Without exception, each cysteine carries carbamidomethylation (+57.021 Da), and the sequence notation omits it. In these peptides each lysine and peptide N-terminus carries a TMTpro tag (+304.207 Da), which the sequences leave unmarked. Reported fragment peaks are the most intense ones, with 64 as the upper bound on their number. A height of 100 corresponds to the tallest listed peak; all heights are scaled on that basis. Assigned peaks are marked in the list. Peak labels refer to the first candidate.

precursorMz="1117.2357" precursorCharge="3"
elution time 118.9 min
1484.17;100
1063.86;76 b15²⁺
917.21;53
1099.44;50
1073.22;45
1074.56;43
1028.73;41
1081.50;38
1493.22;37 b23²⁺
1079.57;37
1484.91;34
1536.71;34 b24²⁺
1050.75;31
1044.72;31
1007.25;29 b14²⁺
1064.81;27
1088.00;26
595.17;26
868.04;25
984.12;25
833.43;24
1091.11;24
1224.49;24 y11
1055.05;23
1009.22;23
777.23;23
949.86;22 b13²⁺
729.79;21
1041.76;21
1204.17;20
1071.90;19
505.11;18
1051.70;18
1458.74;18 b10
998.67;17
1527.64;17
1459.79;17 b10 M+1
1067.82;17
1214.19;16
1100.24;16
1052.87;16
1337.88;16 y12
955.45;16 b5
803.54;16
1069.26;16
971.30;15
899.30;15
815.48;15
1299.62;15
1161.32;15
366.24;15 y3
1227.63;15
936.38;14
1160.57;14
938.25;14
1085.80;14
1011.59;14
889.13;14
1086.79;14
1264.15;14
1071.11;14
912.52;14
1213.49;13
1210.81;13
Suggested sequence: LFDQFFGEGLFEYDLLPFLSSTISPY [60%]

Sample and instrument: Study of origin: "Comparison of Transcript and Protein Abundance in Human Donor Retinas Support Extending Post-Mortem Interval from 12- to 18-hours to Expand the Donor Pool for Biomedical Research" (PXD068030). Sampled organism(s): Homo sapiens. Sample conditions: material: retina (macular punch inferior to fovea); mixed in multiplex: post-mortem interval 12 h and 18 h, 7 donors; fraction: high pH fraction 90% acetonitrile. Proteins were subjected to digestion with trypsin. Fragmentation: CID; instrument: Orbitrap Eclipse. The fragment scans are low resolution (about ±0.5 m/z).